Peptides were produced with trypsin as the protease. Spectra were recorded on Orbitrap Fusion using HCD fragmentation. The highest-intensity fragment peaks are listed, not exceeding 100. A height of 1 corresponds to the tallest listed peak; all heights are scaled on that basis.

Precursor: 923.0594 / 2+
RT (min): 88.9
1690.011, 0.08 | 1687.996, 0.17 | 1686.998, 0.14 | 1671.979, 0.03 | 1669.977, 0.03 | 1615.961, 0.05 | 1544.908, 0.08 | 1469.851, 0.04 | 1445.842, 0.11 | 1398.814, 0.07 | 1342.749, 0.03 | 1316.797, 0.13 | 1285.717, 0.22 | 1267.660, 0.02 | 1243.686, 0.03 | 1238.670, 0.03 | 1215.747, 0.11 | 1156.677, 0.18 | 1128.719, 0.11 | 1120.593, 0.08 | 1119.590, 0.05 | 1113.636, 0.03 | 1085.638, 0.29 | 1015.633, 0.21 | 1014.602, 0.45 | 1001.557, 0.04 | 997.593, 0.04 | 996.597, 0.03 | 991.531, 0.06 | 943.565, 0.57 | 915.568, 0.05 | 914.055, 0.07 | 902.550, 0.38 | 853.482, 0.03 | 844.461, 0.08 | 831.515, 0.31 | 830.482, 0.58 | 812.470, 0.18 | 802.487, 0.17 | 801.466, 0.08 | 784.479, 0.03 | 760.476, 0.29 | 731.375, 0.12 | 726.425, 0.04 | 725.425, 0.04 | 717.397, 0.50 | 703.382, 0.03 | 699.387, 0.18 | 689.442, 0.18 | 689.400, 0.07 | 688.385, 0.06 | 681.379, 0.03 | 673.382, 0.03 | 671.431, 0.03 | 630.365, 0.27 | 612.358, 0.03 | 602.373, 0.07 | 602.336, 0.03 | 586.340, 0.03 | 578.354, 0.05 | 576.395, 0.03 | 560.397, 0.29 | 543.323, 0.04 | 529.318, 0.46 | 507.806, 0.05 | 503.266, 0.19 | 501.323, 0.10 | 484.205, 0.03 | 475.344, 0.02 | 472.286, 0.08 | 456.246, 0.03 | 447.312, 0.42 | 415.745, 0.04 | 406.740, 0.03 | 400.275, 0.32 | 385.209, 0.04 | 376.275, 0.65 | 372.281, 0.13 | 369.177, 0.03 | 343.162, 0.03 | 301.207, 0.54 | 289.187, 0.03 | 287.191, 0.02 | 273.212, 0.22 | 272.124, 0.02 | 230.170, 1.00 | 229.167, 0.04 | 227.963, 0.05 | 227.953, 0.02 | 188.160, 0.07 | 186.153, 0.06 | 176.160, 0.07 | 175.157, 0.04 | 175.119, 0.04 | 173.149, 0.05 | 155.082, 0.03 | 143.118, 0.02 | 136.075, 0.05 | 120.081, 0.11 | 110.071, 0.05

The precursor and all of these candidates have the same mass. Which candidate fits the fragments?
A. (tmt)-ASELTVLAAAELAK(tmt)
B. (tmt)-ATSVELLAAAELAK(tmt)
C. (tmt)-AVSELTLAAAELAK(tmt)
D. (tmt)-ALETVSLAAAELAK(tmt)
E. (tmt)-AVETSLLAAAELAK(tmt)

E, which is (tmt)-AVETSLLAAAELAK(tmt). In terms of matched b and y ions, the counts are 20 for A, 20 for B, 20 for C, 19 for D and 26 for E.

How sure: confident, 99%
Fragment ions: 230.170 (tag ion), 272.124 (internal AAE), 273.212 (a1), 301.207 (b1), 343.162 (internal AAAE), 372.281 (a2), 376.275 (y1), 385.209 (internal AAEL), 400.275 (b2), 447.312 (y2), 501.323 (a3), 529.318 (b3), 560.397 (y3), 602.373 (a4), 612.358 (b4-18), 630.365 (b4), 671.431 (y4-18), 689.400 (a5), 689.442 (y4), 699.387 (b5-18), 717.397 (b5), 760.476 (y5), 802.487 (a6), 812.470 (b6-18), 830.482 (b6), 831.515 (y6), 902.550 (y7), 914.055 (precursor-18^2+), 915.568 (a7), 943.565 (b7), 996.597 (b8-18), 1014.602 (b8), 1015.633 (y8), 1085.638 (b9), 1128.719 (y9), 1156.677 (b10), 1215.747 (y10), 1285.717 (b11), 1316.797 (y11), 1398.814 (b12), 1445.842 (y12), 1469.851 (b13), 1544.908 (y13)